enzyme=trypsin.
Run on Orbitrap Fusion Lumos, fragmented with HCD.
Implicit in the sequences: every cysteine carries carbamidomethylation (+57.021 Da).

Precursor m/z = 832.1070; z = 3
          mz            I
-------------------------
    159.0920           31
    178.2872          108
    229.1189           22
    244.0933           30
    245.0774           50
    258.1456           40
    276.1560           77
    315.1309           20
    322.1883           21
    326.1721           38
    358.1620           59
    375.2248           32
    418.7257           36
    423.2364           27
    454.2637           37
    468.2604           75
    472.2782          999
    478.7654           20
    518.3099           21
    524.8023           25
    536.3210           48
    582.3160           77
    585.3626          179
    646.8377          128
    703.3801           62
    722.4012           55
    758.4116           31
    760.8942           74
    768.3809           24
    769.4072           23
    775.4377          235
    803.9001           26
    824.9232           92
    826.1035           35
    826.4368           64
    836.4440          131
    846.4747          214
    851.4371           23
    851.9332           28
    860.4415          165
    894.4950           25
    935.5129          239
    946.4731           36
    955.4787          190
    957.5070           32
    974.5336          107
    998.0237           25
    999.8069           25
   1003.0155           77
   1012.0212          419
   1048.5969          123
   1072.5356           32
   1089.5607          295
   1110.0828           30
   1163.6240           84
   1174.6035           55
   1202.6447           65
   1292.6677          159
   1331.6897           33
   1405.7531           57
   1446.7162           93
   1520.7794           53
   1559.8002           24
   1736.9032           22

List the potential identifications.
AIHTLWNVLDELDQAW[Trp->Kynurenin]LPVEK
Probability correct: 90%

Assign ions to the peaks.
472.2782 -> y4, 1012.0212 -> b17++, 1089.5607 -> y9, 935.5129 -> b8, 775.4377 -> y6, 846.4747 -> y7, 955.4787 -> b16++, 585.3626 -> y5, 860.4415 -> b15++, 1292.6677 -> b11, 836.4440 -> b7, 646.8377 -> b11++, 1048.5969 -> b9, 974.5336 -> y8, 1446.7162 -> y12, 824.9232 -> b14++, 1163.6240 -> b10, 1003.0155 -> b17-H2O++, 582.3160 -> b10++, 276.1560 -> y2, 468.2604 -> b8++, 760.8942 -> b13++, 1202.6447 -> y10, 826.4368 -> precursor-NH3+++, 703.3801 -> b12++, 358.1620 -> int(LDE), 1405.7531 -> b12, 722.4012 -> b6, 1174.6035 -> b20++, 1520.7794 -> b13, 245.0774 -> int(DE), 536.3210 -> b5, 258.1456 -> y2-H2O, 326.1721 -> int(PVE), 454.2637 -> y4-H2O, 418.7257 -> b7++, 946.4731 -> b16-H2O++, 826.1035 -> precursor-H2O+++, 1331.6897 -> y11, 1072.5356 -> y9-NH3, 957.5070 -> y8-NH3, 375.2248 -> y3, 758.4116 -> y6-NH3, 159.0920 -> imm. W, 1110.0828 -> b19++, 244.0933 -> int(DQ), 851.9332 -> b15-NH3++, 423.2364 -> b4, 524.8023 -> b9++, 1559.8002 -> y13, 851.4371 -> b15-H2O++, 229.1189 -> int(LD), 518.3099 -> b5-H2O, 322.1883 -> b3, 315.1309 -> int(DQA), 478.7654 -> y8-H2O++

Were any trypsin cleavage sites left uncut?
None present.